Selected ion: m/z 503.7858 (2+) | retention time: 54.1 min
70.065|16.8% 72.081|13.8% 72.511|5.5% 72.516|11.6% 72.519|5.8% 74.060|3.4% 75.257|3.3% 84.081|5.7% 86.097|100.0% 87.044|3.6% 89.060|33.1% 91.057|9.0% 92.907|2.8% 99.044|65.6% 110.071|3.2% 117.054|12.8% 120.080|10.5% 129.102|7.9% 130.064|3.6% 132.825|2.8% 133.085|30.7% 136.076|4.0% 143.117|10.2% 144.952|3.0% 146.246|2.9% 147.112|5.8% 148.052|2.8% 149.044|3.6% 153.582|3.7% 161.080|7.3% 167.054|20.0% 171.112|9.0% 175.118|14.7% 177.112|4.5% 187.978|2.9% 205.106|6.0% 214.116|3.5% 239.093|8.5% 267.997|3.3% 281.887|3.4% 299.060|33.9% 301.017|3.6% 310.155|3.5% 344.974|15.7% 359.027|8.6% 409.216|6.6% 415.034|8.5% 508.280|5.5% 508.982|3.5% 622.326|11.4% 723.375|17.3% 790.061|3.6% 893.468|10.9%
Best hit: LGLTNVSFR (prob. 99%)
PTMs: none; Elemental formula: C45H75N13O13; Share of listed intensity explained: 35%; Cleavages seen: 7 of 8; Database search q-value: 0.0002; Precursor neutral mass: 1005.557 Da; Residues the ladder does not order: S7-F8
Peak annotations:
72.081: V immonium
74.060: T immonium
86.097: L/I immonium
120.080: F immonium
143.117: a2
171.112: b2
175.118: y1
409.216: y3
508.280: y4
622.326: y5
723.375: y6
893.468: y8

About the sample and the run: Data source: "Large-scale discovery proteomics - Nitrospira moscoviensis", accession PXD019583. Source species: Nitrospira moscoviensis. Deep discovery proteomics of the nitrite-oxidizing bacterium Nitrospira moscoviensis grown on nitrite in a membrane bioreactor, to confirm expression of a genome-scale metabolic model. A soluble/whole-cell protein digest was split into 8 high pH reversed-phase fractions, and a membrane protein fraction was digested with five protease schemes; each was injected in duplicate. Conditions of this sample: run type: fraction series; strain: M-1; genome: NZ_CP011801.1; material: cells; medium: NOB mineral salts medium with nitrite; setting: membrane bioreactor, steady state; extract: soluble protein fraction, high pH reversed-phase fractionated; fraction: high pH fraction 5. Proteins were cut into peptides with trypsin. MS instrument: Q Exactive.